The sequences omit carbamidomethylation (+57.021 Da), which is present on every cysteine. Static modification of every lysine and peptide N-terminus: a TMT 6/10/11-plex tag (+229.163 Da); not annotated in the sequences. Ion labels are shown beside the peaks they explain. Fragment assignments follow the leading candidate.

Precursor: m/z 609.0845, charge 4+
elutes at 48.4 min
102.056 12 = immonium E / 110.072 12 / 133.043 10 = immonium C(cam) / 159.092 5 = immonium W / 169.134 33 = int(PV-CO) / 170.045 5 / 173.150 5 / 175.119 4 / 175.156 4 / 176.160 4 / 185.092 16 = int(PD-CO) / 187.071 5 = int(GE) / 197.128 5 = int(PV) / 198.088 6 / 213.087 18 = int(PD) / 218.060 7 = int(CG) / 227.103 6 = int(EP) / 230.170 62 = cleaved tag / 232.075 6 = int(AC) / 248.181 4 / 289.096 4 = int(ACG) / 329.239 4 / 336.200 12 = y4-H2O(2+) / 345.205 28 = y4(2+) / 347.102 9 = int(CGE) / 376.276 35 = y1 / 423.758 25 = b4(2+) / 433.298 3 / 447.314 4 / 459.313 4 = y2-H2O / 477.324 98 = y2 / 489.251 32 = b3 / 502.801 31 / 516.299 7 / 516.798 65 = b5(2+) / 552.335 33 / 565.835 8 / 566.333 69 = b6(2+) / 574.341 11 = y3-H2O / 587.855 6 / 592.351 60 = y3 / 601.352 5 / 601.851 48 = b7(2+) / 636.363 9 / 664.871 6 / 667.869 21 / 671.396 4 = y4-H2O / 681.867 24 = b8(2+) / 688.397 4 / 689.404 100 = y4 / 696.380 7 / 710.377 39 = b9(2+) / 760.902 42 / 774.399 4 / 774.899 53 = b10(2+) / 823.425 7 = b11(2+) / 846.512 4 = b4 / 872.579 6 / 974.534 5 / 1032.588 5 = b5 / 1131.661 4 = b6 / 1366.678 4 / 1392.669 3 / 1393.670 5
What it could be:
1. GSDKWVACGEPVPDTK (99%)
Mass error: +4.5 ppm; Share of listed intensity explained: 78%; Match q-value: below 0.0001; Protein: Titin (Ttn, A2ASS6); Position in protein: 15419-15434; Neutral mass: 2432.309 Da; Residues whose order the peaks leave open: G1-D3

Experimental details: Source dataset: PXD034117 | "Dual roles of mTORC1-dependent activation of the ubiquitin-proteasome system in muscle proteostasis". Taxonomy: Mus musculus. Gastrocnemius or tibialis anterior lysed in SDC, trypsin digested, TMT 10-plex labeled, high-pH fractionated into 12 fractions; nanoLC (EASY-nLC 1000, C18, 90 min gradient) on Q Exactive HF, HCD. Experimental condition: material: skeletal muscle. enzyme=trypsin. MS used: Q Exactive HF.